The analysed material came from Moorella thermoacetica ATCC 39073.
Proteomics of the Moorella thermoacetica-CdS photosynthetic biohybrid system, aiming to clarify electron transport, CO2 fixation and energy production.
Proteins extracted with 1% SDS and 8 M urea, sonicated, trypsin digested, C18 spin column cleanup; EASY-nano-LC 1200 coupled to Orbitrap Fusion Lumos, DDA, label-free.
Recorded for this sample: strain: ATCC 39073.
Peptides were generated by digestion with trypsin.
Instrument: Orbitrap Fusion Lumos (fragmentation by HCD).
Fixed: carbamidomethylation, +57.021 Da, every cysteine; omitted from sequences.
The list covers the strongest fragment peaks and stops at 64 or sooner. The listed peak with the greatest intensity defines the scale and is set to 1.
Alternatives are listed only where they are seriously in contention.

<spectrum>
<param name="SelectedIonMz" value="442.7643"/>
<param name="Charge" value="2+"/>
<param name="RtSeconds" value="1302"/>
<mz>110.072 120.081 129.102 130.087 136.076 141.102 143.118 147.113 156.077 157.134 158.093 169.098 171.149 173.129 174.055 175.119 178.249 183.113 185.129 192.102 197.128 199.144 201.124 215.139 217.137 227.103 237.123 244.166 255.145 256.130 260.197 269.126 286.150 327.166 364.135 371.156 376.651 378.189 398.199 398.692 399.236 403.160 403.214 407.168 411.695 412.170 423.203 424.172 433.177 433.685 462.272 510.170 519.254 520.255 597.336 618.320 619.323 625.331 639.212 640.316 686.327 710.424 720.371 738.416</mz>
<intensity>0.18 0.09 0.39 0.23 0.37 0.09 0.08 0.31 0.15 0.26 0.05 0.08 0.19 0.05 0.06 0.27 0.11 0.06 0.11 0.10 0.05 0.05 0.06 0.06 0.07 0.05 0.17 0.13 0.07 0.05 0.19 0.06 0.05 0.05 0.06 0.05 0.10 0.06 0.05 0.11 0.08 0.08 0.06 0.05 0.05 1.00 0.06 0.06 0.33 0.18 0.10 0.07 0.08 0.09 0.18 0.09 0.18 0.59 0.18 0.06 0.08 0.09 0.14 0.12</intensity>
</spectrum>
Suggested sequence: ERLPELK
P(correct): 85%
Lower-ranked matches: anything else (15%)
Modifications: none; Backbone bonds with an ion: 4 of 6; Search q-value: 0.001; Observed mass: 883.514 Da; Order not fixed by the main ion series: E1-R2, P4-E5
What each peak is: y1 = 147.113, y2 = 260.197, b2 = 286.150, b3 = 399.236, b5 = 625.331, b6 = 738.416, y1-H2O = 129.102, y1-NH3 = 130.087, b2-NH3 = 269.126, a5 = 597.336, a6 = 710.424